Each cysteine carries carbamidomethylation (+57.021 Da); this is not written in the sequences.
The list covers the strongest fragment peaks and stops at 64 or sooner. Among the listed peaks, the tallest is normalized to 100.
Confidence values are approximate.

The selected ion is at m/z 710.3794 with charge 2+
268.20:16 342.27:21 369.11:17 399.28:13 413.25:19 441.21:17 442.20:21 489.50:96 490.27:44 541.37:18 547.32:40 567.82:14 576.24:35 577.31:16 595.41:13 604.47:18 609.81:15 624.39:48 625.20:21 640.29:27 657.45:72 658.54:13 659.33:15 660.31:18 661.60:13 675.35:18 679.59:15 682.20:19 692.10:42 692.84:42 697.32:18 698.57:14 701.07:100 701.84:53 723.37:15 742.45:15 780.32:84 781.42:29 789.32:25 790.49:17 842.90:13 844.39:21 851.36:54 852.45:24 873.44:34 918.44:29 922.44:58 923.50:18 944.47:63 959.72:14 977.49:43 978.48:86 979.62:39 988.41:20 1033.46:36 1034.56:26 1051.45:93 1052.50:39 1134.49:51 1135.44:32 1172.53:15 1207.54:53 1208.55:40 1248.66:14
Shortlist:
- LVGVEAAGFGLDSGK (prob. 99%)
Modifications: none
Theoretical neutral mass: 1418.7405 Da
Mass error: +2.6 ppm
Intensity explained: 38%
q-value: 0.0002
Protein: Tryptophan synthase (KP509_06G074900, A0A8T2UP69)
Organism: Ceratopteris richardii
Order not shown by the fragments: L1-V2, G3-V4, G10-K15
Ion assignments: parent-H2O++ (701.07); y11 (1051.45); y8 (780.32); y10 (922.44); y9 (851.36); y13 (1207.54); y13 isotope (1208.55); y11 isotope (1052.50); y6 (576.24); y8 isotope (781.42); b7 (640.29); y9 isotope (852.45); b9 (844.39); y13++ (604.47); a6 (541.37); y10 isotope (923.50); b8 (697.32); b4 (369.11); y6 isotope (577.31); y7 (723.37); y13-H2O++ (595.41)

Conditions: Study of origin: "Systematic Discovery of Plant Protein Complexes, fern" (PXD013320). The sample material stems from Ceratopteris richardii. Sample details: run type: fraction series; material: frond extract; extract: native extract, size exclusion chromatography. Proteins were proteolysed with trypsin. Spectra were acquired on Orbitrap Fusion. Fragments were measured at unit resolution, so match them within 0.5 m/z.